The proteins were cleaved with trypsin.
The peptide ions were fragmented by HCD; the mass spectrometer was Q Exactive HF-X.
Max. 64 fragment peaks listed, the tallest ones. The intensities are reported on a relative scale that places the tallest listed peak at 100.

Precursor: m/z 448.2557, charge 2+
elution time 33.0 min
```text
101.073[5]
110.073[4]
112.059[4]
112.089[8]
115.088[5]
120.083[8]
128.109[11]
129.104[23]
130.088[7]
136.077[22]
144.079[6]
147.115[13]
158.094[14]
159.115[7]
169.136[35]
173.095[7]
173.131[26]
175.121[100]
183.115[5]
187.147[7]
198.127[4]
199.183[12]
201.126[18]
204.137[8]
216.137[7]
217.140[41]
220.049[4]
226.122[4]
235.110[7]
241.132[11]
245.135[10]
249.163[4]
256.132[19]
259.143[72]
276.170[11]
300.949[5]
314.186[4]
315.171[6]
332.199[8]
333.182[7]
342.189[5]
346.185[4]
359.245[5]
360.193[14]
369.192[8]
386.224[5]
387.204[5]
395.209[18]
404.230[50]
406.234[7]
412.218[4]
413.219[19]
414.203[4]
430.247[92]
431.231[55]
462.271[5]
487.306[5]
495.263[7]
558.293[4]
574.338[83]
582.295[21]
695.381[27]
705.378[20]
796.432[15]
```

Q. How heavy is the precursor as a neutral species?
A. 894.497 Da, calculated as (m/z − 1.00728) × 2.

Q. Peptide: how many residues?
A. 8 residues long.

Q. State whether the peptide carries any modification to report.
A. The answer is no.

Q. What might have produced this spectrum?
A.
1. VTLSYQGK - high

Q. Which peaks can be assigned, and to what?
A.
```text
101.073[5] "Q immonium"
110.073[4] "unassigned"
112.059[4] "unassigned"
112.089[8] "unassigned"
115.088[5] "unassigned"
120.083[8] "unassigned"
128.109[11] "unassigned"
129.104[23] "y1-H2O"
130.088[7] "y1-NH3"
136.077[22] "Y immonium"
144.079[6] "unassigned"
147.115[13] "y1"
158.094[14] "unassigned"
159.115[7] "unassigned"
169.136[35] "unassigned"
173.095[7] "unassigned"
173.131[26] "a2"
175.121[100] "unassigned"
183.115[5] "b2-H2O"
187.147[7] "unassigned"
198.127[4] "unassigned"
199.183[12] "unassigned"
201.126[18] "b2"
204.137[8] "y2"
216.137[7] "unassigned"
217.140[41] "unassigned"
220.049[4] "unassigned"
226.122[4] "unassigned"
235.110[7] "unassigned"
241.132[11] "unassigned"
245.135[10] "unassigned"
249.163[4] "unassigned"
256.132[19] "unassigned"
259.143[72] "unassigned"
276.170[11] "unassigned"
300.949[5] "unassigned"
314.186[4] "y3-H2O"
315.171[6] "y3-NH3"
332.199[8] "y3"
333.182[7] "unassigned"
342.189[5] "unassigned"
346.185[4] "unassigned"
359.245[5] "unassigned"
360.193[14] "unassigned"
369.192[8] "unassigned"
386.224[5] "unassigned"
387.204[5] "unassigned"
395.209[18] "unassigned"
404.230[50] "unassigned"
406.234[7] "unassigned"
412.218[4] "unassigned"
413.219[19] "unassigned"
414.203[4] "unassigned"
430.247[92] "unassigned"
431.231[55] "unassigned"
462.271[5] "unassigned"
487.306[5] "unassigned"
495.263[7] "y4"
558.293[4] "unassigned"
574.338[83] "unassigned"
582.295[21] "y5"
695.381[27] "y6"
705.378[20] "unassigned"
796.432[15] "y7"
```

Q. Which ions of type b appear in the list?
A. b2.

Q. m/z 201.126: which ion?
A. Peak at m/z 201.126, assigned b2: the first 2 residues (VT), charge 1+.

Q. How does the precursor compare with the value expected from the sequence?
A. We calculate m/z 448.2478, so the error is +17.6 ppm.